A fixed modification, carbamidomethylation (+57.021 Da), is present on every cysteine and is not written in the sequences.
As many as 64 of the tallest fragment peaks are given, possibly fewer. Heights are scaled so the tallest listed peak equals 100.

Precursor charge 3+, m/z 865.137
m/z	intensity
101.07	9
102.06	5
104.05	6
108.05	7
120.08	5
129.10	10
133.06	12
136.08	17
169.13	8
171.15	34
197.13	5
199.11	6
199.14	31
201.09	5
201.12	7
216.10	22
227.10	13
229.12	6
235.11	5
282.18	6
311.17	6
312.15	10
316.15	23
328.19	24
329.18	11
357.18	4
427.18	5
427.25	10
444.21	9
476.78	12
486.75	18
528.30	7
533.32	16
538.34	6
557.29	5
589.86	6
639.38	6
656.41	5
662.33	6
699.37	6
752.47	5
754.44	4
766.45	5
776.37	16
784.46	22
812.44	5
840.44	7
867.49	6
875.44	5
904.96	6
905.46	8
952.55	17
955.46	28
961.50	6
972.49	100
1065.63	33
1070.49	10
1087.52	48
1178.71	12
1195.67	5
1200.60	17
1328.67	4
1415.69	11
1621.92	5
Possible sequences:
* VVEVTKQPAIISQLDPVNERMLN - 99%
Mods: none
Matched intensity: 78%
Bonds covered: 16 of 22
Source protein: ATP-dependent RNA helicase A (DHX9, Q08211)
Protein positions: 1111-1133
Neutral mass: 2592.389 Da
Specificity: one end was not made by the enzyme
Fragment assignments: 101.07 [imm Q], 102.06 [imm E], 104.05 [imm M], 133.06 [y1], 169.13 [PV-CO internal], 171.15 [a2], 197.13 [PV internal], 199.14 [b2], 201.12 [VT internal], 216.10 [SQ internal], 229.12 [y2-NH3], 282.18 [PAI internal], 311.17 [PVN internal], 312.15 [DPV internal], 328.19 [b3], 329.18 [ISQ internal], 357.18 [QLD internal], 427.25 [b4], 444.21 [SQLD internal], 476.78 [b9 2+], 486.75 [y8 2+], 528.30 [b5], 533.32 [b10 2+], 589.86 [b11 2+], 662.33 [y5], 766.45 [b7-H2O], 776.37 [y6], 784.46 [b7], 875.44 [y7], 952.55 [b9], 955.46 [y8-NH3], 972.49 [y8], 1065.63 [b10], 1070.49 [y9-NH3], 1087.52 [y9], 1178.71 [b11], 1200.60 [y10], 1328.67 [y11], 1415.69 [y12], 1621.92 [b15]

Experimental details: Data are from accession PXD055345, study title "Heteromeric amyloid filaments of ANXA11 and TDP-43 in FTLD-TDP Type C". The analysed material came from Homo sapiens. Conditions of this sample: material: prefrontal cortex, sarkosyl-insoluble filament extract; clinical group: FTLD-TDP type C; extract: sarkosyl-insoluble, chymotrypsin digest; fraction: 1. Protease used: chymotrypsin. Instrument = Q Exactive Plus; fragmentation = HCD.